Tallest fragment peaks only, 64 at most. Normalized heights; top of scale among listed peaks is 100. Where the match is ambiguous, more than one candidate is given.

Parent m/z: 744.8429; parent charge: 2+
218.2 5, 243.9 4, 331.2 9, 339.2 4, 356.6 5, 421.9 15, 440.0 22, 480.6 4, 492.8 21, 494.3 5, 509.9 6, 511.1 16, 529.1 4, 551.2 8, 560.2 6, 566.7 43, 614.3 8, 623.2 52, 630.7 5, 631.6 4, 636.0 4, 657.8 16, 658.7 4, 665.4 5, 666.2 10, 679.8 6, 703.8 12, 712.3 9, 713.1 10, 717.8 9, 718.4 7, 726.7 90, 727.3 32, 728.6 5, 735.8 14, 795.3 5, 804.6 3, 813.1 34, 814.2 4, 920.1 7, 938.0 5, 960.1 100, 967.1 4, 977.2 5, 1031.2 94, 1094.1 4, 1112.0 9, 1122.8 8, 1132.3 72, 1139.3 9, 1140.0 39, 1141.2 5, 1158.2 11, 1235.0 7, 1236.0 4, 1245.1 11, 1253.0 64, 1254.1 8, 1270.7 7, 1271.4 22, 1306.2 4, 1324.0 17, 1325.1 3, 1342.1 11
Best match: ENLTAM[+15.9949]M[+15.9949]DGYIAK (99%)
Modified residues: oxidation on M6 and oxidation on M7 | Precursor error: +5.1 ppm | Backbone bonds with an ion: 10 of 12 | Protein: Formate acetyltransferase (C8U37_10827, A0A2T5IKY9) | Position in protein: 671-683 | Taxon: Trichococcus patagoniensis
Fragment annotation: [(243.9, "b2"), (331.2, "y3"), (440.0, "b4-H2O"), (480.6, "y8++"), (511.1, "b5-H2O"), (529.1, "b5"), (551.2, "y5"), (566.7, "y10++"), (614.3, "y11-H2O++"), (623.2, "y11++"), (666.2, "y6"), (735.8, "precursor-H2O++"), (813.1, "y7"), (814.2, "y7 13C"), (920.1, "b8-H2O"), (938.0, "b8"), (960.1, "y8"), (967.1, "a9"), (977.2, "b9-H2O"), (1031.2, "y9"), (1132.3, "y10"), (1158.2, "b10"), (1245.1, "y11"), (1271.4, "b11"), (1342.1, "b12")]

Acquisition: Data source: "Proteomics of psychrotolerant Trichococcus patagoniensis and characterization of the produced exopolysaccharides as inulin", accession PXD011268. The sample is from Trichococcus patagoniensis. Sample details: strain: DSM 18806T; material: cells; treatment: growth at 0 °C; extract: French press lysate, in-gel tryptic digest; fraction: gel slice b. Protease: trypsin. Setup: LTQ Orbitrap, CID. Expect fragment mass errors of up to 0.5 m/z.